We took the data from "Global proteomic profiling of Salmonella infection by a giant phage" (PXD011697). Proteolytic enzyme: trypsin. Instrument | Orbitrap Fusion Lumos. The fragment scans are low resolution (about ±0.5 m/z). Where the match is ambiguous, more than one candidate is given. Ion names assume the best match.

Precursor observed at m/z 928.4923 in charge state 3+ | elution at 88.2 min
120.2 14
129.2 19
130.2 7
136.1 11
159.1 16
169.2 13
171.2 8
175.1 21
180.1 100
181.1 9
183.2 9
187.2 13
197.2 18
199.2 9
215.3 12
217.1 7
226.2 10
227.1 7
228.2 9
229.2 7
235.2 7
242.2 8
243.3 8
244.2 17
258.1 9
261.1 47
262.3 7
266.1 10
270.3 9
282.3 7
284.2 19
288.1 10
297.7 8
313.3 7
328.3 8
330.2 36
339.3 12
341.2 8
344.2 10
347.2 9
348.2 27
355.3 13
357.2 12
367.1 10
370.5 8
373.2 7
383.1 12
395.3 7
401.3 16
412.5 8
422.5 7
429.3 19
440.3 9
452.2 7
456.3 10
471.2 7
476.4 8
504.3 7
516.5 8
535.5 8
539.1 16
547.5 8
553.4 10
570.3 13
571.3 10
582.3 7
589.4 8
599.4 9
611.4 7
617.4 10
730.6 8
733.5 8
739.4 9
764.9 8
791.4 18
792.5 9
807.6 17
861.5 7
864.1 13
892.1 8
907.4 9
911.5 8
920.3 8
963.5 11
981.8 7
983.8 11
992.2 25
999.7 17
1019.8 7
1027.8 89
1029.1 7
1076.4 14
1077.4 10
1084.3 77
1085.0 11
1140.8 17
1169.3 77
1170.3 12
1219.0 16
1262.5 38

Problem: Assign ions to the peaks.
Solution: imm. W = 159.1, y1 = 175.1, b2 = 261.1, y2 = 288.1, b3-H2O = 330.2, b3 = 348.2, y4-NH3 or b4-H2O = 429.3, b5 = 504.3, b6-H2O = 599.4, b6 = 617.4, y7 = 791.4, y7 13C = 792.5, y13++ = 807.6, y14++ = 864.1, b9-H2O = 911.5, y16++ = 992.2, y17++ = 1027.8, y18++ = 1084.3, y19++ = 1140.8, y20++ = 1169.3, y21++ = 1219.0, y22++ = 1262.5

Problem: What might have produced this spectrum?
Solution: LM[Oxidation]SVGLIAQQLHWVDREPFTGTLR (prob. 0.99)

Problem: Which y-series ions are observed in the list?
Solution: y1, y2, y7, y13, y14, y16, y17, y18, y19, y20, y21 and y22.

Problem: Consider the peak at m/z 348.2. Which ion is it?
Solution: The identity of the m/z 348.2 peak is b3: the first 3 residues (LMS), charge 1+.

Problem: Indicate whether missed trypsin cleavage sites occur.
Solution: 1 found, after R16.

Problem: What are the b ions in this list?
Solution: b2, b3, b5 and b6.